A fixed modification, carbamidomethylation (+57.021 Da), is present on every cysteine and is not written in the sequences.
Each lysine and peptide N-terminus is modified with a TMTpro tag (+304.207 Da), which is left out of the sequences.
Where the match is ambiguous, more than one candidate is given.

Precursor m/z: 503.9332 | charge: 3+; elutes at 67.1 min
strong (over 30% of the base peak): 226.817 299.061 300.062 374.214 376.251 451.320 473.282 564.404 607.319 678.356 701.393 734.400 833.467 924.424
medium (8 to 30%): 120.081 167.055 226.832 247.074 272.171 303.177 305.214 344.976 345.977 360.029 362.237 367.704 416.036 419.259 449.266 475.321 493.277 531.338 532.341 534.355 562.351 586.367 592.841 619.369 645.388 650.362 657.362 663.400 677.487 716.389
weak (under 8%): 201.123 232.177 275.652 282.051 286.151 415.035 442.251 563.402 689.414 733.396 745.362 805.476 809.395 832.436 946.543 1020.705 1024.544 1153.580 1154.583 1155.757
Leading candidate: GMGGAMDLVAGAR (firm)
Mods: only the fixed ones
Theoretical neutral mass: 1508.7764 Da
Explained intensity: 35%
Protein match: 3-oxoacid CoA-transferase subunit B (Bd2097, Q6MLB7)
Residues: 125-137
Species: Bdellovibrio bacteriovorus
Neutral mass: 1508.778 Da
Assigned peaks:
m/z 286.15: y3-17
m/z 303.18: y3
m/z 305.21: tag ion
m/z 362.24: b1
m/z 374.21: y4
m/z 473.28: y5
m/z 493.28: b2
m/z 586.37: y6
m/z 607.32: b4
m/z 650.36: a5
m/z 678.36: b5
m/z 701.39: y7
m/z 809.40: b6
m/z 832.44: y8
m/z 924.42: b7

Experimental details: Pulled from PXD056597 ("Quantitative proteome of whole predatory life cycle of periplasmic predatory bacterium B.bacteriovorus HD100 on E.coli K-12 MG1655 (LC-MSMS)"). The sample was sourced from Bdellovibrio bacteriovorus HD100. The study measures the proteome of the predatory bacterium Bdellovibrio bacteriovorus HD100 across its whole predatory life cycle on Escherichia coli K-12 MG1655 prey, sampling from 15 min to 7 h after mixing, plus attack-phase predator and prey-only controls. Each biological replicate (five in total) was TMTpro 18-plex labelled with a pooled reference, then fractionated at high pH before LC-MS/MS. Conditions of this sample: strain: HD100 and K-12 MG1655; material: cell pellet; genotype: wild type; medium: Ca/HEPES buffer. The protease here was trypsin. Spectra were acquired on Orbitrap Fusion Lumos.